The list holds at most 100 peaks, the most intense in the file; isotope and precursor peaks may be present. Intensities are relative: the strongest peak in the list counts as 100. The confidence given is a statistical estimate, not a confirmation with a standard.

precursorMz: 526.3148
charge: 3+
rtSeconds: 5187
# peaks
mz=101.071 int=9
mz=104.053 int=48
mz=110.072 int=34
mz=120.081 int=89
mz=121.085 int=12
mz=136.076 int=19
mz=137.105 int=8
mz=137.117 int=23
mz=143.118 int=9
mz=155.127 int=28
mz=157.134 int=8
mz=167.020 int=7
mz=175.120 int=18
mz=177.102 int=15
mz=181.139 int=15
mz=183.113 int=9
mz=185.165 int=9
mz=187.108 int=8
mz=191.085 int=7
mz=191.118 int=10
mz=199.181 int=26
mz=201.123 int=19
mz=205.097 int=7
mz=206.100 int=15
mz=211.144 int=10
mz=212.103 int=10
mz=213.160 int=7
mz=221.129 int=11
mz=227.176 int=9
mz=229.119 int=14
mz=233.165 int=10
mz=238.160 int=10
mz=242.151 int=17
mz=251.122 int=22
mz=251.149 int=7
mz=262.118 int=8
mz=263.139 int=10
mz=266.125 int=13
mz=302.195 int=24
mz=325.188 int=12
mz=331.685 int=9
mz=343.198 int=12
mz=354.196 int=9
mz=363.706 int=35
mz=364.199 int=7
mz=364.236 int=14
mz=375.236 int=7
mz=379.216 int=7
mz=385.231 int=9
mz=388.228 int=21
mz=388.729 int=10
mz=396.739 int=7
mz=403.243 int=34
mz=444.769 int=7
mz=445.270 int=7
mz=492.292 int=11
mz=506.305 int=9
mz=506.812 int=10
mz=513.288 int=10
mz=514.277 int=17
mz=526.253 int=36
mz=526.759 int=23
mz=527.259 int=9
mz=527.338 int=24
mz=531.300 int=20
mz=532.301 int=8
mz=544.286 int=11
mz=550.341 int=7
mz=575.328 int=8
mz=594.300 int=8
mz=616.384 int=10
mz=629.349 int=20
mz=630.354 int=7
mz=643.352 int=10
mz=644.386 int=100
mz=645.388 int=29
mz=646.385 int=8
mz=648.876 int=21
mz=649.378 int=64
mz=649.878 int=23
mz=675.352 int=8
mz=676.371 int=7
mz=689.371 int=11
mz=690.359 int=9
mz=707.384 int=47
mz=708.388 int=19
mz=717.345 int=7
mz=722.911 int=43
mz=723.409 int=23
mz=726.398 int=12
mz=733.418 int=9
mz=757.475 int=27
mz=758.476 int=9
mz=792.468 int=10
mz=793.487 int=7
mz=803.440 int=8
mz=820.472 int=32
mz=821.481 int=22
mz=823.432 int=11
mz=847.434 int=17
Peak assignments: 155.127 y1 +K[+8.0142], 302.195 y2 +F, 403.243 y3 +T, 531.300 y4 +Q, 644.386 y5 +L, 757.475 y6 +I, 227.176 b2 +LI, 364.236 b3 +H, 492.292 b4 +Q, 707.384 b6 +TN, 354.196 b6++, 820.472 b7 +L, 137.117 y1-H2O, 385.231 y3-H2O, 513.288 y4-H2O, 514.277 y4-NH3, 575.328 b5-H2O, 689.371 b6-H2O, 690.359 b6-NH3, 803.440 b7-NH3, 199.181 a2, 792.468 a7, 325.188 LQT-H2O internal, 343.198 LQT internal, 101.071 imm. Q, 110.072 imm. H, 120.081 imm. F, 121.085 imm. F isotope, 532.301 y4 isotope, 645.388 y5 isotope, 646.385 y5 2nd isotope, 708.388 b6 isotope, 758.476 y6 isotope, 821.481 b7 isotope
Sequence: LIHQTNLILQTFK[+8.0142], 0.99
Error: -0.2 ppm
Share of listed intensity explained: 45%
Source protein: Programmed cell death protein 10 (PDCD10, Q9BUL8)
Location: 197-209
Species: Homo sapiens
Order not fixed by the main ion series: T5-N6

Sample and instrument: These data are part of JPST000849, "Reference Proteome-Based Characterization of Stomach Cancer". Species of origin: Homo sapiens. Sample conditions: strain: SNU-1; material: cells; health: stomach cancer; fraction: fraction 7. Digest: trypsin. Tandem mass spectra were obtained on Q Exactive by means of HCD fragmentation.